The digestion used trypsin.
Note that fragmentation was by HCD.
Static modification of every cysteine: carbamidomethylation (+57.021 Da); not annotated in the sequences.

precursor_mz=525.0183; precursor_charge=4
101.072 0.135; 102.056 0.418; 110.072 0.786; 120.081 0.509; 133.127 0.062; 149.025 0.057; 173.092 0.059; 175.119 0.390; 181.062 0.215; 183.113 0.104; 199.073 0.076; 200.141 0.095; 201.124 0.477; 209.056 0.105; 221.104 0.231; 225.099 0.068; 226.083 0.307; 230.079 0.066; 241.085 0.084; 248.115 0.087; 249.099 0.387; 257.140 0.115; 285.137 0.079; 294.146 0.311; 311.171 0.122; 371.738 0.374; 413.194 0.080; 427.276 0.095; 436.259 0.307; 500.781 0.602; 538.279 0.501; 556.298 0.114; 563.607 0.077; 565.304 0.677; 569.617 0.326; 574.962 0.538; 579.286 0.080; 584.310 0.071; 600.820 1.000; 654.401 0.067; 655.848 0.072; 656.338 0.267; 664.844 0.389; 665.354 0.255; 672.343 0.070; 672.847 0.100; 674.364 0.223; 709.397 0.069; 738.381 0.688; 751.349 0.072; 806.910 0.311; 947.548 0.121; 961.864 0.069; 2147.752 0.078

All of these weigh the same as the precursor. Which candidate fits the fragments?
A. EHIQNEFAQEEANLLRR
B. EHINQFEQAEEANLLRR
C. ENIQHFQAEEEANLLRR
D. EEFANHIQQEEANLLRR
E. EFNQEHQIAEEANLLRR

Option C. Ion types: b and y; matched: 6 for A, 6 for B, 10 for C, 4 for D and 4 for E.

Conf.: 99%
Fragment ions:
y1	175.119
y6^2	371.738
y7^2	436.259
y8^2	500.781
y9^2	565.304
y10^2	600.820
y11^2	664.844
y12^2	738.381
y13^2	806.910
y13^3	538.279
y3-17	427.276
y5-17	654.401
y9-18^2	556.298
y11-18^2	655.848
y11-17^2	656.338
b2-18	226.083
b6-18	751.349
a1	102.056
internal HF-28	257.140
internal HF	285.137
internal QHF	413.194
imm. Q	101.072
imm. H	110.072
imm. F	120.081